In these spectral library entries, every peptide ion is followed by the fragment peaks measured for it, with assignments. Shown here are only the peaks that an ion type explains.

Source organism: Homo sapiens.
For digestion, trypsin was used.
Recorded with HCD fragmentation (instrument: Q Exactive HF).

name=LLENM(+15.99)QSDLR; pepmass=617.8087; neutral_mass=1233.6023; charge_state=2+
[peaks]
1008.440 Th, 42 y8;
944.442 Th, 49 y8-CH4SO;
879.397 Th, 31 y7;
815.400 Th, 34 y7-CH4SO;
765.354 Th, 15 y6;
701.357 Th, 11 y6-CH4SO;
490.261 Th, 22 y4;
288.203 Th, 73 y2;
227.175 Th, 45 b2;
199.180 Th, 100 a2;
175.119 Th, 60 y1;
158.092 Th, 10 y1-NH3
Estimated probability: 0.99